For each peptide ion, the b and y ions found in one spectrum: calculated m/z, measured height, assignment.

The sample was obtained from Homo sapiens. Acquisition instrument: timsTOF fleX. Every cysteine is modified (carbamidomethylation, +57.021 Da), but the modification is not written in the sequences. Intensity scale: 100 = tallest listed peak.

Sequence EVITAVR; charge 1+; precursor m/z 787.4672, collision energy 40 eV
229.118	10	b2
342.202	100	b3
443.250	89	b4
514.287	69	b5
613.356	93	b6
658.425	48	y6

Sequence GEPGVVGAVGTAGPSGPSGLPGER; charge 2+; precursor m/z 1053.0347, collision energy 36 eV
458.236	17	y4
539.282	30	b6
596.304	11	b7
667.341	12	b8
715.373	12	y7
766.409	24	b9
823.431	10	b10
869.448	12	y9
995.516	11	b12
1052.537	20	b13
1053.532	100	y11
1110.554	3	y12
1181.591	19	y13
1339.660	9	y15
1509.766	8	y17

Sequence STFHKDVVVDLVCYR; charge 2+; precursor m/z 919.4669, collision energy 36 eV
473.214	100	b4
601.309	36	b5
716.336	43	b6
815.405	18	b7
825.392	34	y6
1013.541	38	b9
1023.529	40	y8

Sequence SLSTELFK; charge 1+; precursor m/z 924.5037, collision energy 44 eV
407.265	92	y3
518.246	78	b5
536.308	51	y4
631.330	63	b6
724.388	30	y6
778.398	100	b7
837.472	41	y7

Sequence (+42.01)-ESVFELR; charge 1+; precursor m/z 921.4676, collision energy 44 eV
358.161	62	b3
505.229	100	b4
564.314	56	y4
634.272	73	b5
747.356	55	b6

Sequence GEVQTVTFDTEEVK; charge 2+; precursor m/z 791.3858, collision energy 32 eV
246.181	60	y2
286.140	50	b3
414.198	6	b4
504.266	48	y4
515.246	53	b5
605.314	59	y5
614.314	100	b6
715.362	43	b7
720.341	52	y6
862.430	14	b8
867.409	23	y7
968.457	50	y8
1067.526	40	y9
1078.505	22	b10
1168.573	69	y10
1296.632	23	y11
1435.659	16	b13

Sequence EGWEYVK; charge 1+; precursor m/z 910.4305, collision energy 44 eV
409.245	79	y3
502.193	49	b4
538.287	100	y4
665.257	34	b5
724.366	29	y5
781.388	90	y6

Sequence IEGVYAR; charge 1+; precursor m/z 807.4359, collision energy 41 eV
300.155	100	b3
399.224	49	b4
409.219	50	y3
508.288	58	y4
562.287	56	b5
565.309	51	y5
633.324	29	b6

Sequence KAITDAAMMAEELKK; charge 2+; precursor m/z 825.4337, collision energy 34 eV
313.223	100	b3
388.292	61	y3
517.334	52	y4
600.335	26	b6
671.372	17	b7
717.414	63	y6
802.413	7	b8
933.453	52	b9
979.495	15	y8
1004.490	42	b10
1050.532	58	y9
1133.533	36	b11
1236.596	39	y11
1375.660	18	b13
1450.728	68	y13

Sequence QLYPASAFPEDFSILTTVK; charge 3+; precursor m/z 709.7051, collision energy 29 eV
347.229	14	y3
405.213	15	b3
448.277	23	y4
561.361	11	y5
625.337	100	y11^2
660.335	11	b6
674.445	11	y6
698.872	15	y12^2
731.372	33	b7
761.477	27	y7
861.951	25	y16^2
878.441	19	b8
908.545	11	y8
943.483	15	y17^2
1023.572	19	y9
1152.615	10	y10
1249.667	6	y11

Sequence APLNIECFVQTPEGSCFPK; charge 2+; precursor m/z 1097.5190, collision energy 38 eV
396.224	100	b4
798.381	74	b7
921.413	70	y8
1150.520	48	y10
1172.577	87	b10

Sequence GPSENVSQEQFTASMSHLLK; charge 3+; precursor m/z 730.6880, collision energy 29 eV
371.156	45	b4
485.199	20	b5
494.268	56	y9^2
510.340	39	y4
567.802	52	y10^2
584.267	65	b6
597.372	97	y5
631.832	100	y11^2
671.299	50	b7
696.353	57	y12^2
728.412	42	y6
799.358	6	b8
803.898	50	y14^2
815.444	30	y7
853.433	34	y15^2
886.482	49	y8
909.392	56	b17^2
910.454	83	y16^2
928.401	37	b9
965.934	42	b18^2
974.975	55	y17^2
987.529	34	y9
1018.491	68	y18^2
1022.476	52	b19^2
1056.459	42	b10
1134.598	23	y10
1203.528	34	b11

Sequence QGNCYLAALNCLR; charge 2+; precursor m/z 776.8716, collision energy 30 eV
448.234	36	y3
460.161	13	b4
562.277	100	y4
623.224	17	b5
675.361	38	y5
736.308	34	b6
746.398	41	y6
807.345	25	b7
817.435	34	y7
878.383	36	b8
930.519	26	y8
991.467	53	b9
1093.582	29	y9
1253.613	11	y10

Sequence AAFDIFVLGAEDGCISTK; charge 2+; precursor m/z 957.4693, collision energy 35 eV
335.193	50	y3
405.177	49	b4
518.261	82	b5
608.307	35	y5
665.329	82	y6
665.329	68	b6
764.398	100	b7
780.356	35	y7
877.482	100	b8
909.398	27	y8
934.503	68	b9
980.435	77	y9
1005.540	58	b10
1037.457	12	y10
1134.583	87	b11
1150.541	74	y11
1249.609	60	y12
1249.610	50	b12
1396.678	97	y13